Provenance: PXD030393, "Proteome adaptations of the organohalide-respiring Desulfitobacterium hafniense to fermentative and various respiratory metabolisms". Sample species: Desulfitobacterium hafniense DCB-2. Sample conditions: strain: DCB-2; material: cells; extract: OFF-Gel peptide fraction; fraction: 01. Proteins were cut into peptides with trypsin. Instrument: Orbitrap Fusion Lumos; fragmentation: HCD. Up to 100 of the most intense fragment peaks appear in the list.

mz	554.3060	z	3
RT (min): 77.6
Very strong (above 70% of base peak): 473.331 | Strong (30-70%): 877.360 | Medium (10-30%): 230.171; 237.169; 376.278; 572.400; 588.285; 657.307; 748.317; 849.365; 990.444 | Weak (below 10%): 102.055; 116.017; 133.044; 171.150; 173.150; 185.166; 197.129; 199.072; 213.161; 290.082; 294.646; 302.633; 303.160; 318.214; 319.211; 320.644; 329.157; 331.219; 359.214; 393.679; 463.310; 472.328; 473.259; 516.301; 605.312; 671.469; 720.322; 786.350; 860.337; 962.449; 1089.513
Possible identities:
* [TMT6plex]-ENDC[Carbamidomethyl]EIVVPK[TMT6plex], probability 0.99
PTMs: a TMT 6/10/11-plex tag on the N-terminus, carbamidomethylation on C4 and a TMT 6/10/11-plex tag on K10 | Error: +3.3 ppm | Organism: Desulfitobacterium hafniense | Observed mass: 1659.896 Da | Order not fixed by the main ion series: none
Fragment assignments:
imm(E)	102.055
imm(C(cam))	133.044
int. IV-CO	185.166
int. VP	197.129
int. IV	213.161
intact tag	230.171
y2++	237.169
int. C[Carbamidomethyl]E	290.082
a1	331.219
b1	359.214
y1	376.278
b2	473.259
y2	473.331
y3	572.400
b3	588.285
y4	671.469
a4	720.322
b4	748.317
a5	849.365
b5-NH3	860.337
b5	877.360
a6	962.449
b6	990.444
b7	1089.513